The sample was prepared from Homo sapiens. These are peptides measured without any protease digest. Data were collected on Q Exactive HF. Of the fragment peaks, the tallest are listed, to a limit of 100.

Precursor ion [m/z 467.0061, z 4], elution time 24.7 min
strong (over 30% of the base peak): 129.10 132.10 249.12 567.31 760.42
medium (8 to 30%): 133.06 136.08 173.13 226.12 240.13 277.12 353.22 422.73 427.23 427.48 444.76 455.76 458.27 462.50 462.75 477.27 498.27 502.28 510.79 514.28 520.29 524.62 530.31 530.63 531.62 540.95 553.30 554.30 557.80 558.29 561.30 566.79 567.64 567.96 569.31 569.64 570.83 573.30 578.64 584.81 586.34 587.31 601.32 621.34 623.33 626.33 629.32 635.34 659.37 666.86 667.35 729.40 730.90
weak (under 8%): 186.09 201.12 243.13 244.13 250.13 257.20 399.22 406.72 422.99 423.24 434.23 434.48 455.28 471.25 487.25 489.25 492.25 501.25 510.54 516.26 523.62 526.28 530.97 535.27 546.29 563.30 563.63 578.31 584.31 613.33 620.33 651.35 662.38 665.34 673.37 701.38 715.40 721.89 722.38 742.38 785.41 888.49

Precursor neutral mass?
1863.995 Da = 4 × (m/z − 1.00728).

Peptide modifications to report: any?
No.

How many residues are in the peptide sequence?
Length: 15 residues.

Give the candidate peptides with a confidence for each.
FEKKSLEDKTERELL
ID confidence: 99%

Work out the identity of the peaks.
132.10  y1
249.12  a2
277.12  b2
422.73  b7-H2O++
444.76  y7++
462.50  parent-H2O++++
462.75  parent-NH3++++
489.25  b8++
502.28  y8++
540.95  b13+++
553.30  b9++
557.80  y9-H2O++
558.29  y9-NH3++
566.79  y9++
573.30  y14+++
578.64  b14+++
620.33  b5
623.33  y10++
659.37  y5
666.86  y11++
721.89  y12-H2O++
722.38  y12-NH3++
730.90  y12++
760.42  y6

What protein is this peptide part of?
Prothrombin (F2, P00734), residues 342 to 356.

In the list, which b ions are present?
b2, b5, b8, b9, b13 and b14.

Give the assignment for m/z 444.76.
The ion y7++ accounts for m/z 444.76: the last 7 residues (KTERELL), charge 2+.

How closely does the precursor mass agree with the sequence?
The theoretical value, m/z 467.0058, yields a relative error of +0.6 ppm.